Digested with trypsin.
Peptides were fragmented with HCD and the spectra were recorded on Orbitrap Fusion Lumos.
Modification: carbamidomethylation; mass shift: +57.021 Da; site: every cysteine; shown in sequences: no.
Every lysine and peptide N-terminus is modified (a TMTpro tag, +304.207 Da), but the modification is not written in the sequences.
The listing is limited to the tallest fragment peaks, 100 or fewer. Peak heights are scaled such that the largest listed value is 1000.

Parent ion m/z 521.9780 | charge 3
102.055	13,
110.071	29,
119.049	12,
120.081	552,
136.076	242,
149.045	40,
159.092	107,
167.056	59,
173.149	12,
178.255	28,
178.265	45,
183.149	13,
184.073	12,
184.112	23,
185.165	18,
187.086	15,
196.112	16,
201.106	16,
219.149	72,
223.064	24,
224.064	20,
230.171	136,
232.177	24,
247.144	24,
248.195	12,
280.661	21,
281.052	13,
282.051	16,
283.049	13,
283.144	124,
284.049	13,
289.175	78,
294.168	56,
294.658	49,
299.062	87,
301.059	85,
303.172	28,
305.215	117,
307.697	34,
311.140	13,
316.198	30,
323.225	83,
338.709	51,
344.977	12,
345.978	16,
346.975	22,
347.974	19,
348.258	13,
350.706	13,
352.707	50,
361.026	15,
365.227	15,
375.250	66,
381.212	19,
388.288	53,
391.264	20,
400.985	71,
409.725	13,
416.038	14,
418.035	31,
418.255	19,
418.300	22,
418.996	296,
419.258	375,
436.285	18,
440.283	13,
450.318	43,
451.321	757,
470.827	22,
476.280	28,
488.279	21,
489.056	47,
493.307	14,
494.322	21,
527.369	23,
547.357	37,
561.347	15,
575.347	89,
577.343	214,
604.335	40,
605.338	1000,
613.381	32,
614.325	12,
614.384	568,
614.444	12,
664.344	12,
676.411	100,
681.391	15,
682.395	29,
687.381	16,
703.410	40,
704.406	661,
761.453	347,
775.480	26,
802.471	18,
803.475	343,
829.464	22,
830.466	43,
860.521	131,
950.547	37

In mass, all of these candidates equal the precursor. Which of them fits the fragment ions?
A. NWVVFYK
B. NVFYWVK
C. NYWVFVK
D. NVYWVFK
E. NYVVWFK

Result: A, NWVVFYK. Ion matches (b and y): 10 for A, 2 for B, 2 for C, 3 for D and 3 for E.

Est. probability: 0.99
Marked peaks: 120.081 immonium F, 136.076 immonium Y, 159.092 immonium W, 219.149 internal VF-CO, 247.144 internal VF, 283.144 internal FY-CO, 305.215 tag ion, 307.697 y2^2, 311.140 internal FY, 391.264 a1, 419.258 b1, 451.321 y1, 577.343 a2, 605.338 b2, 614.384 y2, 676.411 a3, 687.381 b3-NH3, 704.406 b3, 761.453 y3, 775.480 a4, 803.475 b4, 860.521 y4, 950.547 b5